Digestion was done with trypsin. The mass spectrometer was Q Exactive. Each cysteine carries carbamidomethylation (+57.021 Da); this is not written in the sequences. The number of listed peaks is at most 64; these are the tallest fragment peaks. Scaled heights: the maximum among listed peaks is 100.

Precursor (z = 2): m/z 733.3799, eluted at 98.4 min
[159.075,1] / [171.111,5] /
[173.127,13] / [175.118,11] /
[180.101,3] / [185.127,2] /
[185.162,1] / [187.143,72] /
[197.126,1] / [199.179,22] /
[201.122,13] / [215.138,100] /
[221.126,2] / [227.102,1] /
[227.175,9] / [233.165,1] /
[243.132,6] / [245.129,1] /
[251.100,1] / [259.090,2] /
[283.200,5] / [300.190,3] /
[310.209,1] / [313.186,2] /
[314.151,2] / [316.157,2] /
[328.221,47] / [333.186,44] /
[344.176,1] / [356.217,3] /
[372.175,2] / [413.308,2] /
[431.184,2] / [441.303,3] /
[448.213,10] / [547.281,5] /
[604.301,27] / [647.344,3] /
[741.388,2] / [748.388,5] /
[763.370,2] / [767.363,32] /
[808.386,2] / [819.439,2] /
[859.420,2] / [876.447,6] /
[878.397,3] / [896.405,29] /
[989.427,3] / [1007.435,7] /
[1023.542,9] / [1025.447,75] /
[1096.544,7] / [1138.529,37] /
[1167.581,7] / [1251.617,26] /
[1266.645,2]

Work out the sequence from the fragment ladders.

The 2+ precursor at m/z 733.3799 corresponds to a neutral mass of 1464.745 Da.

y series | from C-terminus | start H2O + H+ (19.018):
y1 175.118: +156.100 = R
y3 333.186: +158.068 = a gap (could be A + S, or G + T, in either order)
y4 448.213: +115.027 = D
y5 547.281: +99.068 = V
y6 604.301: +57.020 = G
y7 767.363: +163.062 = Y
y8 896.405: +129.042 = E
y9 1025.447: +129.042 = E
y10 1138.529: +113.082 = L/I
y11 1251.617: +113.088 = L/I
Going from the last y ion to the whole peptide (MH+): 214.14 = a gap (could be L/I + T, in either order)

Reading from the N-terminal end, the b series starts at a proton (1.007):
b2 215.138: +214.131 = a gap (could be L/I + T, in either order)
b3 328.221: +113.083 = L/I
b4 441.303: +113.082 = L/I

Sequence with mass gaps: [214.131]LLEEYGVD[158.068]R. L stands for leucine or isoleucine, which have the same mass.

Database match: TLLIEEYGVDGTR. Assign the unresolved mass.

TL accounts for the 214.131 gap (calc. 214.132).
GT accounts for the 158.068 gap (calc. 158.069).
Total: 1464.746 Da calculated, 1464.745 Da from the precursor.

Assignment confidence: very high, 99%
Identified fragments:
159.075 → GT internal
175.118 → y1
187.143 → a2
197.126 → b2-H2O
199.179 → LL-CO internal
215.138 → b2
227.175 → LL internal
243.132 → IE internal
259.090 → EE internal
310.209 → b3-H2O
316.157 → y3-NH3
328.221 → b3
333.186 → y3
356.217 → LIE internal
372.175 → IEE internal
413.308 → a4
431.184 → y4-NH3
441.303 → b4
448.213 → y4
547.281 → y5
604.301 → y6
767.363 → y7
878.397 → y8-H2O
896.405 → y8
1007.435 → y9-H2O
1025.447 → y9
1138.529 → y10
1251.617 → y11